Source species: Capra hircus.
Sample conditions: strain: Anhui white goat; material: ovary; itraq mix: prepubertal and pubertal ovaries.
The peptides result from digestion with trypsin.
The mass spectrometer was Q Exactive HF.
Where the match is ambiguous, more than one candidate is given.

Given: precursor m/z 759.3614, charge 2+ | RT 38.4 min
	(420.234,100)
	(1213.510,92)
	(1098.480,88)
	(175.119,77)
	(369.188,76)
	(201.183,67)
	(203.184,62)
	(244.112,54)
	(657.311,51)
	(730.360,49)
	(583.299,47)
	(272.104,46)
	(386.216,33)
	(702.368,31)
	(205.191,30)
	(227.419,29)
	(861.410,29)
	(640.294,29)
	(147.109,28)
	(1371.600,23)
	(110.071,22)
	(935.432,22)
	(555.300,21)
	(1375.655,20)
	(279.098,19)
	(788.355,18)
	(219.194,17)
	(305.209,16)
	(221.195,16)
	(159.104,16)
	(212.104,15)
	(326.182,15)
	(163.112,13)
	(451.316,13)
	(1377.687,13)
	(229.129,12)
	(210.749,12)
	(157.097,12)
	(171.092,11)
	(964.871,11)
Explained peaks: 175.119 y1 +R, 386.216 y3 +PN, 657.311 y5 +PC[+71.0371], 788.355 y6 +M, 935.432 y7 +F, 1098.480 y8 +Y, 420.234 b1 +[+304.2054]-D, 583.299 b2 +Y, 730.360 b3 +F, 861.410 b4 +M, 369.188 y3-NH3, 640.294 y5-NH3, 555.300 a2, 702.368 a3, 212.104 PN internal, 244.112 PC[+71.0371]-CO internal, 272.104 PC[+71.0371] internal, 305.209 intact tag
Possible identities:
- [+304.2054]-DYFMPC[+71.0371]PNR (medium)